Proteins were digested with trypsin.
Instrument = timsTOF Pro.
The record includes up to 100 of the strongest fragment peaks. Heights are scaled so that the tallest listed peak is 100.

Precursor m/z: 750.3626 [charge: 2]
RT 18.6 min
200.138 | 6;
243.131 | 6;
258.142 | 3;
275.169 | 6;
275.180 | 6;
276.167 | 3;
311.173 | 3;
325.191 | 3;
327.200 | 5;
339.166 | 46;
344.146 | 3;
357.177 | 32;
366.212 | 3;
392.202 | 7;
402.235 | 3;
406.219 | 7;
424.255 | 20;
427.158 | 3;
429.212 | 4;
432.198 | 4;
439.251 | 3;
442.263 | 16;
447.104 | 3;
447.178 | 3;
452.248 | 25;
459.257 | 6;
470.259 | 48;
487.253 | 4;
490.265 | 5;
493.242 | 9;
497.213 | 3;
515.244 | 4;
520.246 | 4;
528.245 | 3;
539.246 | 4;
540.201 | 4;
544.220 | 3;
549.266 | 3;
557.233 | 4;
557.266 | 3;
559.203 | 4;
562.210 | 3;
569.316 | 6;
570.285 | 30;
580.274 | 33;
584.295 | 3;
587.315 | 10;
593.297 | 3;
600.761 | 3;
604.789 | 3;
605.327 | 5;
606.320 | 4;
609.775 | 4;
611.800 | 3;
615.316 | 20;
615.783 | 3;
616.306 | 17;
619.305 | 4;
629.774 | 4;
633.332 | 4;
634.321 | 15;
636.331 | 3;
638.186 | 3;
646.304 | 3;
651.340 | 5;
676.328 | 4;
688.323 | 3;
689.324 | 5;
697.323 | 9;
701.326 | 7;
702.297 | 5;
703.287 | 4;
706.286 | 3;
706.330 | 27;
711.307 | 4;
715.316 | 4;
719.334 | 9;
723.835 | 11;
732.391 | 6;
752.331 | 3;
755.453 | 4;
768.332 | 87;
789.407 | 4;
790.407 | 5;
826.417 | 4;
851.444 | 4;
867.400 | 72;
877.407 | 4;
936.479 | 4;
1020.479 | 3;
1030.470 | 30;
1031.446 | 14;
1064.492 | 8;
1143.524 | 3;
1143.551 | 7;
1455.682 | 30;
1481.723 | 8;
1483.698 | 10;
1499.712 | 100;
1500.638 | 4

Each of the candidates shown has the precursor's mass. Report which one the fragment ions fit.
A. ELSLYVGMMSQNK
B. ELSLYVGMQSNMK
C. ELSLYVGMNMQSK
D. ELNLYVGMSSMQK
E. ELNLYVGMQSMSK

D, peptide ELNLYVGMSSMQK. Ion types: b and y; matched: 2 for A, 3 for B, 3 for C, 15 for D and 12 for E.

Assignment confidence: firm, 99%
Ion assignments:
prec 1499.712
y7 768.332
y8 867.400
b4 470.259
b3-H2O 339.166
y5 580.274
b3 357.177
y9 1030.470
b4-H2O 452.248
b5-H2O 615.316
b5-NH3 616.306
a4 442.263
y4 493.242
y10 1143.551
y3 406.219
b6 732.391
y2 275.169
b2 243.131
a5 605.327
int NLYV 490.265
b7 789.407
y6 711.307
b5 633.332
y2-NH3 258.142